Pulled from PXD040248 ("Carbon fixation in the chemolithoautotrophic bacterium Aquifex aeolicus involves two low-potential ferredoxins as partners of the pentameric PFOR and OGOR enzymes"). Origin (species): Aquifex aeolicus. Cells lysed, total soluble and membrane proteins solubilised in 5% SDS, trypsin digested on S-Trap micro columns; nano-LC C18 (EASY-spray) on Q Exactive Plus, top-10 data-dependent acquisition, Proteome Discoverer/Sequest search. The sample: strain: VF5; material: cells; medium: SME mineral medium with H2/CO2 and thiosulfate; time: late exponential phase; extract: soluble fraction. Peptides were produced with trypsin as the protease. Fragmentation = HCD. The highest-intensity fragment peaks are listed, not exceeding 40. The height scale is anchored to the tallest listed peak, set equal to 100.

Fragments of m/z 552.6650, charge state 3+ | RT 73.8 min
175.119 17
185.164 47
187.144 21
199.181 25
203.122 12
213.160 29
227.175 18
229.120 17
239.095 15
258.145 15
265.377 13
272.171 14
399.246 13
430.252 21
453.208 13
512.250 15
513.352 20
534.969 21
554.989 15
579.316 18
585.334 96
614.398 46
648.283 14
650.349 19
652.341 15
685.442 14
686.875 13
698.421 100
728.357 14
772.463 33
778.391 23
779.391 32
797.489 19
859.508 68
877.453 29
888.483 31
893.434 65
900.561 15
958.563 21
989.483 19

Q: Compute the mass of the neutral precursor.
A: The calculation (m/z − 1.00728) × 3 returns 1654.973 Da.

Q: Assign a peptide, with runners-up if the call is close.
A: RDTVLIVSSATLKPR (prob. 0.99)

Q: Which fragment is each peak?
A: 175.119 [y1] | 185.164 [VL-CO internal] | 199.181 [LI-CO internal] | 213.160 [VL internal] | 227.175 [LI internal] | 272.171 [y2] | 399.246 [b7^2] | 430.252 [y8^2] | 513.352 [y4] | 585.334 [b5] | 614.398 [y5] | 685.442 [y6] | 698.421 [b6] | 772.463 [y7] | 797.489 [b7] | 859.508 [y8] | 958.563 [y9]

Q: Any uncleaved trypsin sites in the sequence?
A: Cleavage did not occur after R1; the total is 1.